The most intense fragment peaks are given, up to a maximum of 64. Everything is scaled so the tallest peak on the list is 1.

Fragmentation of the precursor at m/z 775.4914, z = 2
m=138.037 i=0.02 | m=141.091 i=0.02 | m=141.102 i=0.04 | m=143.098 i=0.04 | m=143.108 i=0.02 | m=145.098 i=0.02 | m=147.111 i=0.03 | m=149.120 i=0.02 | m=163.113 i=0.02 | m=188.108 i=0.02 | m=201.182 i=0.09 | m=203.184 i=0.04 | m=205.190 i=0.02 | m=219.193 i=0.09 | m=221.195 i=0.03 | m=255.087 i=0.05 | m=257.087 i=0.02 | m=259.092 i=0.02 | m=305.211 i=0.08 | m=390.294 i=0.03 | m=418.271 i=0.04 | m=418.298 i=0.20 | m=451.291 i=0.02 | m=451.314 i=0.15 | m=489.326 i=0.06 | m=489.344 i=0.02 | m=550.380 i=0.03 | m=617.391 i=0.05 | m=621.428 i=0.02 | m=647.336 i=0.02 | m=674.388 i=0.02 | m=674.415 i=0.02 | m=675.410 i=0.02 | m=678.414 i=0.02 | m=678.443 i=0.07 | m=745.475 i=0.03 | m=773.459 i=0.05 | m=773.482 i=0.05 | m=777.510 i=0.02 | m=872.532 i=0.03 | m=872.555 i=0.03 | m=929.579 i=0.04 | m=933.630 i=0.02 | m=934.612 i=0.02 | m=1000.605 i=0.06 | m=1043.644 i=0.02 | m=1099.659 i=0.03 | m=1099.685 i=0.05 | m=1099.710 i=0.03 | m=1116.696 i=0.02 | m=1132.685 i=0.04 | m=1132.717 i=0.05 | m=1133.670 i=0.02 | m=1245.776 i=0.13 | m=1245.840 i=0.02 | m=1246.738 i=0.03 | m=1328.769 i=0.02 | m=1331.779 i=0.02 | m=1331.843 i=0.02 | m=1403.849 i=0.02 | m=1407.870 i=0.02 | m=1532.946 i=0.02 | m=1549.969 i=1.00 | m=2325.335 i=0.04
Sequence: [+304.2054]-IAQGVVGAVK[+304.2054], 99%
Mods: an iTRAQ 8-plex tag on the N-terminus and an iTRAQ 8-plex tag on K10
Elemental formula: C56[13C]14H124N18[15N]2O18
Matched intensity: 29%
Bonds covered: 9 of 9
Neutral mass: 1548.968 Da
Marked peaks: {"whole tag": 305.211, "a1": 390.294, "b1": 418.298, "y1": 451.314, "b2": 489.326, "y2": 550.380, "b3": 617.391, "y3": 621.428, "b4": 674.415, "y4": 678.443, "b5": 773.482, "y5": 777.510, "b6": 872.555, "b7": 929.579, "b8": 1000.605, "b9": 1099.685, "y9": 1132.685}

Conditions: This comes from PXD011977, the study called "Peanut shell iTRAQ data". Sample from Arachis hypogaea. Experimental condition: run type: fraction series; material: shell; extract: high-pH reversed-phase peptide fraction; itraq channels: mixed treatment conditions. The digestion used trypsin. These spectra were measured on TripleTOF 5600.